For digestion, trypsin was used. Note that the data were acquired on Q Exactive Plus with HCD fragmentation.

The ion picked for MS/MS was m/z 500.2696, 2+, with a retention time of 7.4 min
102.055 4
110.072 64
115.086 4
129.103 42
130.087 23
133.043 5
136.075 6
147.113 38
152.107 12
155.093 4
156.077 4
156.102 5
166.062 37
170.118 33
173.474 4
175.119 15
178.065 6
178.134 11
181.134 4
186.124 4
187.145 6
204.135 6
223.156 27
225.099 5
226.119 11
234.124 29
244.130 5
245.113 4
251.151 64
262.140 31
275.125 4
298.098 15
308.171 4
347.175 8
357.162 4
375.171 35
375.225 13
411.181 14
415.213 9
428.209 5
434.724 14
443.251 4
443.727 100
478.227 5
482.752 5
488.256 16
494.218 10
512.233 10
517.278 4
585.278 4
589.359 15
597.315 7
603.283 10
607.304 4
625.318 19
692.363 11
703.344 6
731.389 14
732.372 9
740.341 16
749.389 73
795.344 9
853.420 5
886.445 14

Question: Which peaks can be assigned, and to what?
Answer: 147.11 y1 | 262.14 y2 | 375.23 y3 | 589.36 y4 | 749.39 y5 | 886.45 y6 | 443.73 y6++ | 251.15 b2 | 411.18 b3 | 625.32 b4 | 853.42 b6 | 129.10 y1-H2O | 130.09 y1-NH3 | 244.13 y2-H2O | 245.11 y2-NH3 | 434.72 y6-H2O++ | 607.30 b4-H2O | 223.16 a2 | 597.32 a4 | 298.10 HC[Carbamidomethyl] internal | 347.18 C[Carbamidomethyl]K[hydroxyisobutyryl]-CO internal | 375.17 C[Carbamidomethyl]K[hydroxyisobutyryl] internal | 443.25 K[hydroxyisobutyryl]ID internal | 488.26 C[Carbamidomethyl]K[hydroxyisobutyryl]I internal | 512.23 HC[Carbamidomethyl]K[hydroxyisobutyryl] internal | 603.28 C[Carbamidomethyl]K[hydroxyisobutyryl]ID internal | 110.07 imm H | 133.04 imm C(cam)

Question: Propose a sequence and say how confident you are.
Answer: LHC[Carbamidomethyl]K[hydroxyisobutyryl]IDK
Probability: 90%
Lower-ranked matches: -